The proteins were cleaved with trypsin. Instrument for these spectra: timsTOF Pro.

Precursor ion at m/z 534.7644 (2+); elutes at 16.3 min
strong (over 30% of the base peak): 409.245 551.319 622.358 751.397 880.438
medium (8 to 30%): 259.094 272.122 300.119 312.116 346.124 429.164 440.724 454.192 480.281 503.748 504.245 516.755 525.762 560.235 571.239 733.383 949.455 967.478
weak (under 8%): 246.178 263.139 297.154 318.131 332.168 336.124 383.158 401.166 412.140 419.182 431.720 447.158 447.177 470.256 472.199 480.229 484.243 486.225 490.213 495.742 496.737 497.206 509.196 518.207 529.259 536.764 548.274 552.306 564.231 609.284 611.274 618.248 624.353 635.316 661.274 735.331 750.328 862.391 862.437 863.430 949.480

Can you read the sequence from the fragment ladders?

Precursor at m/z 534.7644 and 2+, hence neutral mass 1067.514 Da.

y ions: C-terminus first, starting mass water plus a proton (19.018):
y2 246.178: +227.160 = a gap, perhaps K + V
y3 409.245: +163.067 = Y
y4 480.281: +71.036 = A
y5 551.319: +71.038 = A
y6 622.358: +71.039 = A
y7 751.397: +129.039 = E
y8 880.438: +129.041 = E
y9 967.478: +87.040 = S
The whole peptide (MH+) lies 101.04 above the last y ion, matching T

Stepping through the b ions from the N-terminus, beginning from a proton (1.007):
b ion 318.131: +317.124 = a gap, perhaps M + W
b ion 447.177: +129.046 = E
b ion 518.207: +71.030 = A

These steps get as far as TSEEAAAY<gap 227.160>, leaving the gaps open.

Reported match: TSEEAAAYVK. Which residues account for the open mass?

VK accounts for the 227.160 gap (calc. 227.163).
The whole peptide comes to 1067.514 Da, against 1067.514 measured.

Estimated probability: 0.99
Fragment ions:
* 246.178 = y(2)
* 259.094 = EE internal
* 263.139 = YV internal
* 272.122 = EAA internal
* 300.119 = b(3)-H2O
* 318.131 = b(3)
* 346.124 = SEE internal
* 401.166 = EEAA internal
* 409.245 = y(3)
* 429.164 = b(4)-H2O
* 431.720 = y(8)-H2O++
* 440.724 = y(8)++
* 447.177 = b(4)
* 480.281 = y(4)
* 484.243 = y(9)++
* 490.213 = a(5)
* 518.207 = b(5)
* 525.762 = precursor-H2O++
* 551.319 = y(5)
* 571.239 = b(6)-H2O
* 622.358 = y(6)
* 733.383 = y(7)-H2O
* 751.397 = y(7)
* 862.437 = y(8)-H2O
* 863.430 = y(8)-NH3
* 880.438 = y(8)
* 949.455 = y(9)-H2O
* 967.478 = y(9)